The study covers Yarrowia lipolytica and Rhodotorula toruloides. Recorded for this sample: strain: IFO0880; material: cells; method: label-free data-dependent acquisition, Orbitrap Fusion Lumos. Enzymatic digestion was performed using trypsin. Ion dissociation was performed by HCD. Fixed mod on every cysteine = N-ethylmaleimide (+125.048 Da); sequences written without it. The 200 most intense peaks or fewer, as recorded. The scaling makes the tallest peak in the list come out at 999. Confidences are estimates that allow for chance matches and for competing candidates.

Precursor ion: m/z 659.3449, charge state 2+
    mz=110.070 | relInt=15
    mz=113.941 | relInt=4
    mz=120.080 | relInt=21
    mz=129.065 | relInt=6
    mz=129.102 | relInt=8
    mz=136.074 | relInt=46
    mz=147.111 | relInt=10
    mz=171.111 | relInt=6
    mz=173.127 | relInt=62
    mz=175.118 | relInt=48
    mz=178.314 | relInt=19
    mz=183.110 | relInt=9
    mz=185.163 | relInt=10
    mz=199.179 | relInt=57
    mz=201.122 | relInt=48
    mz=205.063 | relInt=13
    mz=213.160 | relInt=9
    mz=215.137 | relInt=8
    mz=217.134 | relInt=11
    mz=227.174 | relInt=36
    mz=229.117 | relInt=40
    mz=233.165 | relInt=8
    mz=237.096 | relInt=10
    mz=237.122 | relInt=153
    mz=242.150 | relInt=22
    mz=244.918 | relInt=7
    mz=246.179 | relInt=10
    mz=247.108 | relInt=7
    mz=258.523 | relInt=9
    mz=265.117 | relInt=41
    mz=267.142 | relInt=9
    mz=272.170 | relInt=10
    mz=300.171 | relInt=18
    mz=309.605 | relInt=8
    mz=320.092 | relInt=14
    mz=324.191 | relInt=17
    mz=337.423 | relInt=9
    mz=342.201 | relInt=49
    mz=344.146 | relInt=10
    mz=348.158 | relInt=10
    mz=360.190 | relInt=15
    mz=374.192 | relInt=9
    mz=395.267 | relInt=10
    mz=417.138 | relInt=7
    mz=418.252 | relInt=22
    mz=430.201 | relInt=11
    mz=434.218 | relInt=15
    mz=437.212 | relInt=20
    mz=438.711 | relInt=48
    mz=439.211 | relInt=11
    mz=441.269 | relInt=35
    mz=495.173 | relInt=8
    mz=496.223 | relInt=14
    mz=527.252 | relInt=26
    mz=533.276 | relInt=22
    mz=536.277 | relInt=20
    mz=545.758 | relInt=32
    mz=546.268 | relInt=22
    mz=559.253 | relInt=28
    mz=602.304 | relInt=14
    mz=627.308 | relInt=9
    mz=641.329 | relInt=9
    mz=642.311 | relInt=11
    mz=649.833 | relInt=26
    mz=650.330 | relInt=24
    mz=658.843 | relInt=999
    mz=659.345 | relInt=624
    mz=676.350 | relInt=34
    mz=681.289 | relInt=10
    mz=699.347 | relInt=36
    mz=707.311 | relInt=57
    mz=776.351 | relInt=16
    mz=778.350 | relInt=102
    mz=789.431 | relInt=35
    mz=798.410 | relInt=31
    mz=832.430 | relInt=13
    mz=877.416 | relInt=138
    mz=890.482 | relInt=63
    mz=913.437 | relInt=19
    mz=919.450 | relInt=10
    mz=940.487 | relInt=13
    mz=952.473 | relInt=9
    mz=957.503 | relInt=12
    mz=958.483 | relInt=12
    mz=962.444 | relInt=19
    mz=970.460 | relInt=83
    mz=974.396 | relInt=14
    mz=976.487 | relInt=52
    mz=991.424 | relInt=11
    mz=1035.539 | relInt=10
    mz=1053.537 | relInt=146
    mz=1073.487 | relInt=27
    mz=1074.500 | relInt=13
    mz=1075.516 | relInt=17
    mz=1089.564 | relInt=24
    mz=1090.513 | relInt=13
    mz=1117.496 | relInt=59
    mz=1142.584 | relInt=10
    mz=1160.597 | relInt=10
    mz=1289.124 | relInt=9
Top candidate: EVLVVAGTDAGMR, very high
Mods: none
Theoretical neutral mass: 1316.6758 Da
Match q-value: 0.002
Residues the ladder does not order: E1-V2, G7-D9, A10-M12
Annotated peaks: 175.12 y1+, 201.12 a2+, 229.12 b2+, 324.19 b3-H2O+, 342.20 b3+, 430.20 y9-H2O++, 434.22 y4+, 441.27 b4+, 536.28 y11-H2O++, 659.35 parent++, 707.31 y7+, 778.35 y8+, 877.42 y9+, 958.48 y10-H2O+, 976.49 y10+, 1089.56 y11+